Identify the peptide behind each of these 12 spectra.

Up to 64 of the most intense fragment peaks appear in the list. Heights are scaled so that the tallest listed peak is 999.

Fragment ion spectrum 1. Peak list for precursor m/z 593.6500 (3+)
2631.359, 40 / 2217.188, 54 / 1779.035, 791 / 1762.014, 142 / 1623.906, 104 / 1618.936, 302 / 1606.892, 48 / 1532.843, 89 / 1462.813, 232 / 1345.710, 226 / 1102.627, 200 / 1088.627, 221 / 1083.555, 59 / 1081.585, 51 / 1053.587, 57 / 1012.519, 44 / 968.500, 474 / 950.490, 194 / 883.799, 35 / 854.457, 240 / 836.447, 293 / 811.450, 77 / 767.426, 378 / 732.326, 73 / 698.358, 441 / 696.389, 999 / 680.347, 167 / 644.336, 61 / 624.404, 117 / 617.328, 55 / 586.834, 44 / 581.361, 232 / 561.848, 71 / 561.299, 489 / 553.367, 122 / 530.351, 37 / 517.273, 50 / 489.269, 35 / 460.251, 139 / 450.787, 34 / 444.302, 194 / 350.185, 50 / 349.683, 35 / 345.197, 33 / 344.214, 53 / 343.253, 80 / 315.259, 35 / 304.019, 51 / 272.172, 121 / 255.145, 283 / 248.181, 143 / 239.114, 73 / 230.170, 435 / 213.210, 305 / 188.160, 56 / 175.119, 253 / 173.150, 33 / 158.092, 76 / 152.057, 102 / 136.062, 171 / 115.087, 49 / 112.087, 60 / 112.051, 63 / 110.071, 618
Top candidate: [TMT6plex]-LTHDASNIHTSTPR
Certainty: near certain, 99%
Also possible: none found
Modified residues: a TMT 6/10/11-plex tag on the N-terminus
Intensity explained: 62%
Backbone bonds with an ion: 12 of 13
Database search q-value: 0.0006
Organism: Homo sapiens
Identified fragments: b4+ (696.389) | H immonium (110.071) | y5+ (561.299) | b7+ (968.500) | y6+ (698.358) | tag ion (230.170) | b5+ (767.426) | b6-H2O+ (836.447) | y2-NH3+ (255.145) | y1+ (175.119) | b6+ (854.457) | b3+ (581.361) | b7-H2O+ (950.490) | b2+ (444.302) | y6-H2O+ (680.347) | y4+ (460.251) | a3+ (553.367) | y2+ (272.172) | b1+ (343.253) | y7+ (811.450) | y1-NH3+ (158.092) | int. TH (239.114) | R-NH3 immonium (112.087) | y10+ (1083.555) | a8+ (1053.587) | b8+ (1081.585) | y9+ (1012.519) | y6++ (349.683) | a1+ (315.259)

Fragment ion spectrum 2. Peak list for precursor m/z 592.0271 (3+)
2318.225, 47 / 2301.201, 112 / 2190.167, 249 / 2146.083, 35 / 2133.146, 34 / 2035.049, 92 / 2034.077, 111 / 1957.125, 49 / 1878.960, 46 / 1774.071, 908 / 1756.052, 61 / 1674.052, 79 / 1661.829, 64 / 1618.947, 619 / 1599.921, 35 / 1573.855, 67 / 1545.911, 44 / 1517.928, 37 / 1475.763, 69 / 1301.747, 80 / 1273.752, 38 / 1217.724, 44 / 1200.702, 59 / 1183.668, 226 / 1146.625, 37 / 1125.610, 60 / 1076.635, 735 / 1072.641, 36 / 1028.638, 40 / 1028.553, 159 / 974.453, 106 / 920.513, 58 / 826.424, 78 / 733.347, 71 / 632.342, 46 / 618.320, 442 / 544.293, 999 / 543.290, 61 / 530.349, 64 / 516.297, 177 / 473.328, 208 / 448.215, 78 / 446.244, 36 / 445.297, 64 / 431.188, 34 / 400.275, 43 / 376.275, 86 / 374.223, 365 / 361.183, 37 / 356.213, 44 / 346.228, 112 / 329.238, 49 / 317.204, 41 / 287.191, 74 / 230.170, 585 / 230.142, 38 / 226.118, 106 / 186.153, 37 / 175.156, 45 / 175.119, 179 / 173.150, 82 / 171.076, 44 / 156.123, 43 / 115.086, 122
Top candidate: [TMT6plex]-EQK[TMT6plex]EVQTPK[TMT6plex]
Certainty: very likely, 90%
Also possible: none found
Modified residues: a TMT 6/10/11-plex tag on the N-terminus, a TMT 6/10/11-plex tag on K3 and a TMT 6/10/11-plex tag on K9
Intensity explained: 25%
Backbone bonds with an ion: 4 of 8
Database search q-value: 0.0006
Organism: Homo sapiens
Identified fragments: precursor+ (1774.071) | tag ion (230.170) | b6-NH3+ (1183.668) | y2+ (473.328) | y1+ (376.275) | b7+ (1301.747) | b6+ (1200.702) | a7+ (1273.752) | b5+ (1072.641)

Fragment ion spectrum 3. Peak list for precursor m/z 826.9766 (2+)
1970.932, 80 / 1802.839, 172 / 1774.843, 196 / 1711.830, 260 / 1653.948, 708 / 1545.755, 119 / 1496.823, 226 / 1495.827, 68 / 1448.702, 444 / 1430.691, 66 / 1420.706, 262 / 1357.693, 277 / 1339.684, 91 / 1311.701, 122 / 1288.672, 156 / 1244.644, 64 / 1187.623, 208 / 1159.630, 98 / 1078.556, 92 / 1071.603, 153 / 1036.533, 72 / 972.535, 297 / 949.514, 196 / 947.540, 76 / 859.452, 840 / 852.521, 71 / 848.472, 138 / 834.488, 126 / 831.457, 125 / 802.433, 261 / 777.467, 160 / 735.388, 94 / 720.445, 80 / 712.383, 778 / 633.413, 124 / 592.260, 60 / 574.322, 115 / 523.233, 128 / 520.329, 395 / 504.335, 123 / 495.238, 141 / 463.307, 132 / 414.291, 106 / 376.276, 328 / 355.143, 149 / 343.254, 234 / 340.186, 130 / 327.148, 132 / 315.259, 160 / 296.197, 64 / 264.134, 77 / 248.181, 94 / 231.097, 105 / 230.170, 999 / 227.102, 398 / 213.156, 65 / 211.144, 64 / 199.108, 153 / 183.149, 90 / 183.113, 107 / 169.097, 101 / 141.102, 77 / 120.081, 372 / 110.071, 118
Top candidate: [TMT6plex]-IAC[Carbamidomethyl]LDFSLQK[TMT6plex]
Certainty: near certain, 99%
Also possible: none found
Modified residues: a TMT 6/10/11-plex tag on the N-terminus, carbamidomethylation on C3 and a TMT 6/10/11-plex tag on K10
Intensity explained: 23%
Backbone bonds with an ion: 7 of 9
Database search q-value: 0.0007
Organism: Homo sapiens
Identified fragments: tag ion (230.170) | F immonium (120.081) | y1+ (376.276) | b5+ (802.433) | b1+ (343.254) | a1+ (315.259) | y5-NH3+ (834.488) | y2+ (504.335) | b3+ (574.322) | b2+ (414.291) | b7+ (1036.533)

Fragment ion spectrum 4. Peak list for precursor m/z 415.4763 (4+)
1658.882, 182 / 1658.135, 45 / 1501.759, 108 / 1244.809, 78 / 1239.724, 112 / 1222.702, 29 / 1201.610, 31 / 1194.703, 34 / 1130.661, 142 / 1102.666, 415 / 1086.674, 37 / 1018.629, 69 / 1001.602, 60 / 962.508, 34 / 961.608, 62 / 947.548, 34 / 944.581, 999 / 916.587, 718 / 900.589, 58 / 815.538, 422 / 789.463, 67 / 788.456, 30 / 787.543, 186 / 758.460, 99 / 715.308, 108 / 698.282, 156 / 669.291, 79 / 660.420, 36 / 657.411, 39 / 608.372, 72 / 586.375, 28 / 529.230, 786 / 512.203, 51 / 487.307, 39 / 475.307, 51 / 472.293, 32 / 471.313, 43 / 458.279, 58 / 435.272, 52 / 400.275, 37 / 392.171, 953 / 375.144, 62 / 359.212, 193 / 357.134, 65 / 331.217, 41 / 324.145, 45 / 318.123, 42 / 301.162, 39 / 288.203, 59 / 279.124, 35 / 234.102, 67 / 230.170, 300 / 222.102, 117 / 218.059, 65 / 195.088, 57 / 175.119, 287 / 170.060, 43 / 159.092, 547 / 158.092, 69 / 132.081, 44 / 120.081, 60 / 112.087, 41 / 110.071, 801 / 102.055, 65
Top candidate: [TMT6plex]-EVK[TMT6plex]EWHGC[Carbamidomethyl]R
Certainty: near certain, 99%
Also possible: none found
Modified residues: a TMT 6/10/11-plex tag on the N-terminus, a TMT 6/10/11-plex tag on K3 and carbamidomethylation on C8
Intensity explained: 80%
Backbone bonds with an ion: 7 of 8
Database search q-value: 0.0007
Organism: Homo sapiens
Identified fragments: b4+ (944.581) | y3+ (392.171) | H immonium (110.071) | y4+ (529.230) | a4+ (916.587) | W immonium (159.092) | b3+ (815.538) | a5+ (1102.666) | tag ion (230.170) | y1+ (175.119) | b1+ (359.212) | a3+ (787.543) | precursor+ (1658.882) | y5-NH3+ (698.282) | b5+ (1130.661) | y5+ (715.308) | y1-NH3+ (158.092) | int. GC[Carbamidomethyl] (218.059) | E immonium (102.055) | y3-NH3+ (375.144) | b2+ (458.279) | int. HG (195.088) | y4-NH3+ (512.203) | int. WH (324.145) | y2-NH3+ (318.123) | a1+ (331.217) | R-NH3 immonium (112.087) | int. K[TMT6plex]E (487.307) | y7+ (1201.610) | int. VK[TMT6plex]E (586.375)

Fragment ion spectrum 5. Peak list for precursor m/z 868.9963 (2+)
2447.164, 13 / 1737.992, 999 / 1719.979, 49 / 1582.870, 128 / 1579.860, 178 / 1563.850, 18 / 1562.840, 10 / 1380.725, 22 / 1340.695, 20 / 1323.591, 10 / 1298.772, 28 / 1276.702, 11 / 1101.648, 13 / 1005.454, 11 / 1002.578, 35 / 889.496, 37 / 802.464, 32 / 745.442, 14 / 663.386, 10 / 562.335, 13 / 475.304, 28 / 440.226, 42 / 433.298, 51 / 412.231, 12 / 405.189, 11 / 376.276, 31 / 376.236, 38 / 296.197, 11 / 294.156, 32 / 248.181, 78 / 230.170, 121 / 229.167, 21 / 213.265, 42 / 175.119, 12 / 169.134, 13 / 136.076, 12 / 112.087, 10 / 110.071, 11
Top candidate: [Acetyl]-SGPRPVVLSGPSGAGK[TMT6plex]
Certainty: very likely, 90%
Also possible: none found
Modified residues: acetylation on the N-terminus and a TMT 6/10/11-plex tag on K16
Intensity explained: 18%
Backbone bonds with an ion: 8 of 15
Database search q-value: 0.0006
Organism: Homo sapiens
Identified fragments: tag ion (230.170) | y2+ (433.298) | b4+ (440.226) | y8+ (889.496) | y9+ (1002.578) | y7+ (802.464) | y1+ (376.276) | y6+ (745.442) | y10+ (1101.648) | a4+ (412.231) | R-NH3 immonium (112.087)

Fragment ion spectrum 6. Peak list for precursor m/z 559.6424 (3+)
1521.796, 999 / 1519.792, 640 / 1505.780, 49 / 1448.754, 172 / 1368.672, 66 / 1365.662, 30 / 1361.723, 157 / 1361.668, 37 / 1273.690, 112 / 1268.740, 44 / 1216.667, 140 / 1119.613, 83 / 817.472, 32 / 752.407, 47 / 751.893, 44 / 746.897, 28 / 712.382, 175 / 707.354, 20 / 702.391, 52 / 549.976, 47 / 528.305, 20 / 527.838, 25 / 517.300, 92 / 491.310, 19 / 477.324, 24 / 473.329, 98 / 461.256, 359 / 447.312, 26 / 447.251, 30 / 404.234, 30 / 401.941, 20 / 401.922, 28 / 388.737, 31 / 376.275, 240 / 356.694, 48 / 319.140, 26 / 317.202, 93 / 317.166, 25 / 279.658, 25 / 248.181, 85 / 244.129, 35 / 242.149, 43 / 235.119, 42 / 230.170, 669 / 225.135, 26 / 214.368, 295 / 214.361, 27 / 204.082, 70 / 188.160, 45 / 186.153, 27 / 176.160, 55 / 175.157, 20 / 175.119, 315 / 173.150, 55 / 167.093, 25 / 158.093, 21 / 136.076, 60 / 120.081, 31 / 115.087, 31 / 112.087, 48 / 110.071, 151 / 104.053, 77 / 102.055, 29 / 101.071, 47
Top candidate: [TMT6plex]-SSGPPGMSSQK[TMT6plex]R
Certainty: near certain, 99%
Also possible: none found
Modified residues: a TMT 6/10/11-plex tag on the N-terminus and a TMT 6/10/11-plex tag on K11
Intensity explained: 34%
Backbone bonds with an ion: 6 of 11
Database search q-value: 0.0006
Organism: Homo sapiens
Identified fragments: tag ion (230.170) | b3+ (461.256) | y1+ (175.119) | b6+ (712.382) | y9+ (1216.667) | y10+ (1273.690) | b1+ (317.202) | y8+ (1119.613) | M immonium (104.053) | R-NH3 immonium (112.087) | Q immonium (101.071) | y5-NH3+ (817.472) | b2+ (404.234) | y1-NH3+ (158.093)

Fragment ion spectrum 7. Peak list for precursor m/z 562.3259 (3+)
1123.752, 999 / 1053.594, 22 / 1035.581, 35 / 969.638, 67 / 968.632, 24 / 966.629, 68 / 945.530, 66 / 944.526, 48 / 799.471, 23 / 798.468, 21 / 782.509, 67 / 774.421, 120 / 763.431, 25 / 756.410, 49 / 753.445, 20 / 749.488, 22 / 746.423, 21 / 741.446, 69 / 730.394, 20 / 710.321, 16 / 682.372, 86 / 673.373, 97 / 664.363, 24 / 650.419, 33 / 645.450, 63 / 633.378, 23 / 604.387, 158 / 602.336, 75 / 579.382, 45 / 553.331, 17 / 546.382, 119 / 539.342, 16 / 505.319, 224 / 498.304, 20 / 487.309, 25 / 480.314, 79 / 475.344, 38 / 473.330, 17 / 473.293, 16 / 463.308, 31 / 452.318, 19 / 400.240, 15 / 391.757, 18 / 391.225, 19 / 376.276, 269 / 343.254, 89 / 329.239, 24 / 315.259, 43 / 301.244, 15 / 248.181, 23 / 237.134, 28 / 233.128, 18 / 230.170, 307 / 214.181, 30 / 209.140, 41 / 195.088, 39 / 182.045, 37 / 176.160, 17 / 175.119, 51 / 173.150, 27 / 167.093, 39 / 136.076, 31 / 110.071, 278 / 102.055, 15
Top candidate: [TMT6plex]-VSGEATIGHVEK[TMT6plex]
Certainty: near certain, 99%
Also possible: none found
Modified residues: a TMT 6/10/11-plex tag on the N-terminus and a TMT 6/10/11-plex tag on K12
Intensity explained: 41%
Backbone bonds with an ion: 10 of 11
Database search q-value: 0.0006
Organism: Homo sapiens
Identified fragments: tag ion (230.170) | H immonium (110.071) | y1+ (376.276) | y2+ (505.319) | y3+ (604.387) | b6+ (774.421) | b5+ (673.373) | b4+ (602.336) | y4+ (741.446) | b6-H2O+ (756.410) | b8+ (944.526) | y2-H2O+ (487.309) | b1+ (329.239) | a6+ (746.423) | y5+ (798.468) | y5-NH3++ (391.225) | b3+ (473.293) | E immonium (102.055) | a1+ (301.244)

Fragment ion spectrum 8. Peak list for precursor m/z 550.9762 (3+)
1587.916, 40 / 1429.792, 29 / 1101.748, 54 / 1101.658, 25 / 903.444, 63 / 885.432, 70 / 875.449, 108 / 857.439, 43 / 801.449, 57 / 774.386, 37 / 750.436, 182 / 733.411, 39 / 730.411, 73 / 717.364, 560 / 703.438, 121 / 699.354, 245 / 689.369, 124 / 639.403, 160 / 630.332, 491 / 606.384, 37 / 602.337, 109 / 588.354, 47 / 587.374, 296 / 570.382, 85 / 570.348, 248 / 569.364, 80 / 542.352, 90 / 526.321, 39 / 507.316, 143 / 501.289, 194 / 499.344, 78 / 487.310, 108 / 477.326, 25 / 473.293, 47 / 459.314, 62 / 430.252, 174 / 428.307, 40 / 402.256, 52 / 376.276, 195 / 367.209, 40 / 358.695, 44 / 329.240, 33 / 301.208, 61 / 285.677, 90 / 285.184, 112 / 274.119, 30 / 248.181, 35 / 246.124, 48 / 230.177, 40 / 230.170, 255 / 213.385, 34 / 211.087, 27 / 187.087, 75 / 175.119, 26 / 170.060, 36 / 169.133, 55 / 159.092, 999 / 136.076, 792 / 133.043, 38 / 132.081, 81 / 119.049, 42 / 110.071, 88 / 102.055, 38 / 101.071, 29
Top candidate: [TMT6plex]-VVAAC[Carbamidomethyl]AM[Oxidation]PVMK[TMT6plex]
Certainty: very likely, 90%
Also possible: none found
Modified residues: a TMT 6/10/11-plex tag on the N-terminus, carbamidomethylation on C5, oxidation on M7 and a TMT 6/10/11-plex tag on K11
Intensity explained: 15%
Backbone bonds with an ion: 10 of 10
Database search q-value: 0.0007
Organism: Homo sapiens
Identified fragments: tag ion (230.170) | y1+ (376.276) | y2+ (507.316) | y4+ (703.438) | b4+ (570.382) | b3+ (499.344) | b5+ (730.411) | b6+ (801.449) | b2+ (428.307) | C(cam) immonium (133.043) | y3+ (606.384) | b1+ (329.240)

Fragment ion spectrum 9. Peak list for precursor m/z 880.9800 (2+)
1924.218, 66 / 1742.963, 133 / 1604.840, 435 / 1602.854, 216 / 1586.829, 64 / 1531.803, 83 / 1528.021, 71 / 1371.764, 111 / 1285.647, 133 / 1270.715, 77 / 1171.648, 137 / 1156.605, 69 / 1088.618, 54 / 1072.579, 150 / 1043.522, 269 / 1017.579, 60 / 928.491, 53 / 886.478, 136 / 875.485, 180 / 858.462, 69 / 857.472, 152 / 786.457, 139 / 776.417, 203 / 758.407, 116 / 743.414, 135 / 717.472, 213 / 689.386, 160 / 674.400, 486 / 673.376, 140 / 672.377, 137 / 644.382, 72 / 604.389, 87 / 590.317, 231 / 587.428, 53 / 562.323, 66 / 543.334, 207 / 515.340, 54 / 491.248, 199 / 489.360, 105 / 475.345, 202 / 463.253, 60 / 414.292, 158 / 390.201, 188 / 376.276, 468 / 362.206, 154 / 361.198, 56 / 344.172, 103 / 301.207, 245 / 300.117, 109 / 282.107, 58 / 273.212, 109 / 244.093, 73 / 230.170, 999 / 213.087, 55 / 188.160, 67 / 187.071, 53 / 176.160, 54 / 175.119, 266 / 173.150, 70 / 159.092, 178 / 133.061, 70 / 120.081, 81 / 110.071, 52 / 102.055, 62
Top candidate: [TMT6plex]-C[Carbamidomethyl]TVVSVPDSLLWR
Certainty: near certain, 99%
Also possible: none found
Modified residues: a TMT 6/10/11-plex tag on the N-terminus and carbamidomethylation on C1
Intensity explained: 48%
Backbone bonds with an ion: 9 of 12
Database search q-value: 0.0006
Organism: Homo sapiens
Identified fragments: tag ion (230.170) | y5+ (674.400) | y1+ (175.119) | b3+ (590.317) | b5+ (776.417) | b2+ (491.248) | b1+ (390.201) | b6+ (875.485) | W immonium (159.092) | b4+ (689.386) | a1+ (362.206) | b6-H2O+ (857.472) | y9+ (1072.579) | y10+ (1171.648) | y7+ (886.478) | b5-H2O+ (758.407) | y12+ (1371.764) | int. PDS (300.117) | y2-NH3+ (344.172) | y11+ (1270.715) | a3+ (562.323) | a2+ (463.253) | int. PDS-H2O (282.107) | y2+ (361.198)

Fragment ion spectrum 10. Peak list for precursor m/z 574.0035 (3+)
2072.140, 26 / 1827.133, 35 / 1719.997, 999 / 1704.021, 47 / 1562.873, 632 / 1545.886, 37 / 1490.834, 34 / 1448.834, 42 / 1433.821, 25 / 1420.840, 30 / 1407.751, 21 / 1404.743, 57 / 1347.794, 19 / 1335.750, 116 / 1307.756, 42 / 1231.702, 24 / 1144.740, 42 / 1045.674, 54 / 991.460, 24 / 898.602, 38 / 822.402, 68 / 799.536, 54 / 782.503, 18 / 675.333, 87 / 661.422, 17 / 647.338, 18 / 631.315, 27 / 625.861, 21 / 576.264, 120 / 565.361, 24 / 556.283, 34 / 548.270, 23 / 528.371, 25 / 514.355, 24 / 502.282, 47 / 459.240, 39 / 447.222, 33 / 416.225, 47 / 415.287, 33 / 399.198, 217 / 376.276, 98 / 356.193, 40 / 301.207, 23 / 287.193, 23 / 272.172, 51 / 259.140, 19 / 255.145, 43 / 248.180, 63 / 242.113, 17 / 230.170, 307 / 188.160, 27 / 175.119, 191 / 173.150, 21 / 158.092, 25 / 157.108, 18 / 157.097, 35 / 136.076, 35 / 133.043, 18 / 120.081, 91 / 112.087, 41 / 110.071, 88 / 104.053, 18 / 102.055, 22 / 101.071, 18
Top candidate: [TMT6plex]-GC[Carbamidomethyl]EVFVGK[TMT6plex]IPR
Certainty: near certain, 99%
Also possible: none found
Modified residues: a TMT 6/10/11-plex tag on the N-terminus, carbamidomethylation on C2 and a TMT 6/10/11-plex tag on K8
Intensity explained: 59%
Backbone bonds with an ion: 9 of 10
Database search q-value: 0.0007
Identified fragments: precursor+ (1719.997) | tag ion (230.170) | y1+ (175.119) | b3+ (576.264) | b8+ (1335.750) | F immonium (120.081) | b4+ (675.333) | b5+ (822.402) | y7+ (1045.674) | y5+ (799.536) | y2+ (272.172) | y2-NH3+ (255.145) | y8+ (1144.740) | a8+ (1307.756) | b9+ (1448.834) | R-NH3 immonium (112.087) | y6+ (898.602) | b10+ (1545.886) | b2+ (447.222) | a9+ (1420.840) | y10+ (1433.821) | int. GK[TMT6plex]I (528.371) | y1-NH3+ (158.092) | int. VGK[TMT6plex] (514.355) | a3+ (548.270) | b1+ (287.193) | E immonium (102.055) | y1-H2O+ (157.108) | C(cam) immonium (133.043) | y5-NH3+ (782.503) | a4+ (647.338) | int. FVGK[TMT6plex] (661.422)

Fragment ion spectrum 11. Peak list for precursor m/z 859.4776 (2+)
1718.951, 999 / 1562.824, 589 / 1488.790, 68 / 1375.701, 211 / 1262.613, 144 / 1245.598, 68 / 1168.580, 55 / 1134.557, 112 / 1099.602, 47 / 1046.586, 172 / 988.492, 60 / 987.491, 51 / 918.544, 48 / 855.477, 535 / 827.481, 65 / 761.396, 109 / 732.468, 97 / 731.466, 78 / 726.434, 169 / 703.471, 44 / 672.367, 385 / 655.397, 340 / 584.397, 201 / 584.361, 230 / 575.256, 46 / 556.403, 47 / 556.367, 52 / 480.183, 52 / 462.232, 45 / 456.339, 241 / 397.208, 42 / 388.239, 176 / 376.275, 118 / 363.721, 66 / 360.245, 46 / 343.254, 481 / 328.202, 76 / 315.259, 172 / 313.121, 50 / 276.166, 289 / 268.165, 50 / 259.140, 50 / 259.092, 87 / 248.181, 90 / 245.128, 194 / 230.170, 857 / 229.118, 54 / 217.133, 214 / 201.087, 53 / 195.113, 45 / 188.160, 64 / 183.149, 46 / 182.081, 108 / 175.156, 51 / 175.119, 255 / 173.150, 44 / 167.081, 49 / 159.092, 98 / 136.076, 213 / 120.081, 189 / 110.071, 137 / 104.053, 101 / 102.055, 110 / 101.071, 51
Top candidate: [TMT6plex]-LLQFWEPLGETR
Certainty: near certain, 99%
Also possible: none found
Modified residues: a TMT 6/10/11-plex tag on the N-terminus
Intensity explained: 45%
Backbone bonds with an ion: 8 of 11
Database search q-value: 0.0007
Organism: Homo sapiens
Identified fragments: tag ion (230.170) | b1+ (343.254) | y6+ (672.367) | y2+ (276.166) | y1+ (175.119) | b2+ (456.339) | y11+ (1375.701) | b3+ (584.397) | F immonium (120.081) | a1+ (315.259) | b6+ (1046.586) | y10+ (1262.613) | y9+ (1134.557) | E immonium (102.055) | W immonium (159.092) | b4+ (731.466) | y10-NH3+ (1245.598) | y8+ 13C (988.492) | y8+ (987.491) | Q immonium (101.071) | y2-NH3+ (259.140) | int. PLG (268.165) | a3+ (556.403) | y4+ (462.232) | a4+ (703.471) | int. EPLG (397.208)

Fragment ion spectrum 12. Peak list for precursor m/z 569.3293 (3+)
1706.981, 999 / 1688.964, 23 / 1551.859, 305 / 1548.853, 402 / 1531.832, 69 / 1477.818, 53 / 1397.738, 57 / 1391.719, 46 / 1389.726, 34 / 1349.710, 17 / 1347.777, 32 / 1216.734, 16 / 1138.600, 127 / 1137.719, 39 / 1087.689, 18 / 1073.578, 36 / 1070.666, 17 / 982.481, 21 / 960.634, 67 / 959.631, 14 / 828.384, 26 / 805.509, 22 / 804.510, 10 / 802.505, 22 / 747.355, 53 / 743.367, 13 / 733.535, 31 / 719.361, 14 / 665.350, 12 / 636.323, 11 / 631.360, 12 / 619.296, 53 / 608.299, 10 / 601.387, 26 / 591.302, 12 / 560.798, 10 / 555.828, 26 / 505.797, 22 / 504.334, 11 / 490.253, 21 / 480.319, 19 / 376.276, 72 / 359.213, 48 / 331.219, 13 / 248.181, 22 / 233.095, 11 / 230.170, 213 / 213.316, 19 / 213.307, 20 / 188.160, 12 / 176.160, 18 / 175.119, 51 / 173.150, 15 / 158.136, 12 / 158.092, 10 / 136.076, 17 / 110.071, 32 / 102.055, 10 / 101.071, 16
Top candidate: [TMT6plex]-EMEQPEK[TMT6plex]K[TMT6plex]
Certainty: very likely, 90%
Also possible: none found
Modified residues: a TMT 6/10/11-plex tag on the N-terminus, a TMT 6/10/11-plex tag on K7 and a TMT 6/10/11-plex tag on K8
Intensity explained: 20%
Backbone bonds with an ion: 6 of 7
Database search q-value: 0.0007
Organism: Homo sapiens
Identified fragments: tag ion (230.170) | y1+ (376.276) | b3+ (619.296) | b4+ (747.355) | b1+ (359.213) | y7+ (1347.777) | y2+ (733.535) | b2+ (490.253) | y4++ (480.319) | y5+ (1087.689) | y5-NH3+ (1070.666) | y6+ (1216.734) | Q immonium (101.071) | a4+ (719.361) | y4+ (959.631) | a1+ (331.219) | a3+ (591.302) | E immonium (102.055)

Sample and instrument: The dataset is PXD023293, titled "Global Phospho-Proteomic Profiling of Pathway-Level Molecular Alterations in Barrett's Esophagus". The material is from Homo sapiens. The digestion used trypsin. Data acquired on Q Exactive HF-X. Processing: isotope clusters collapsed and converted to charge 1; other peaks left as measured.